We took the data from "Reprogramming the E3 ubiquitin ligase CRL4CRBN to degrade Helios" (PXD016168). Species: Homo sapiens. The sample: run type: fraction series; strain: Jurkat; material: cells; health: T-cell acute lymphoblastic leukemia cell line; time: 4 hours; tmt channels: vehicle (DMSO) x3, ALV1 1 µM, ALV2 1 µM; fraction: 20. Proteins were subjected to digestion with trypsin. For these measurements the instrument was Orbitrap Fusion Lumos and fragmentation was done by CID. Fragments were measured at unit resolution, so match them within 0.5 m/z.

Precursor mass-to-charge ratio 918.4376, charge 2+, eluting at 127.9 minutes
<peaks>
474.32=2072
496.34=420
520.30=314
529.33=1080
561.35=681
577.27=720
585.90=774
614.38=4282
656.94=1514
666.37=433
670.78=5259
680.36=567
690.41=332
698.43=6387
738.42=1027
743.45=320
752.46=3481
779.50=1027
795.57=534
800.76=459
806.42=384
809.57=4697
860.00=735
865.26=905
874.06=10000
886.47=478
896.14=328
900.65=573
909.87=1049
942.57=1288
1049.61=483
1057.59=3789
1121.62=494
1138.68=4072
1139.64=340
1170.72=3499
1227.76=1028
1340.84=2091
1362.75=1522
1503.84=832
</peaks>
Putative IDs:
1) (+229.16)-EDSHPFDLGLYNEA, probability 0.99
Elemental formula: C79[13C]4H119N18[15N]O28
Share of listed intensity explained: 82%
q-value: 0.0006
Protein match: Replication protein A 14 kDa subunit (RPA3, P35244)
Position in protein: 89-102
Taxon: Homo sapiens
Peak labels:
* 874.06 = b13^2
* 698.43 = b4
* 809.57 = b12^2
* 614.38 = b9^2
* 1138.68 = y10
* 1057.59 = b7
* 1170.72 = b8
* 752.46 = b11^2
* 1340.84 = b10
* 474.32 = b2
* 1362.75 = y12
* 942.57 = b6
* 529.33 = b7^2
* 909.87 = prec-H2O^2
* 1227.76 = b9
* 779.50 = y7
* 865.26 = b13-H2O^2
* 1503.84 = b11
* 585.90 = b8^2
* 561.35 = b3
* 680.36 = b4-H2O
* 795.57 = b5
* 1121.62 = y10-NH3
* 666.37 = y6
* 496.34 = y4
* 1139.64 = y10+i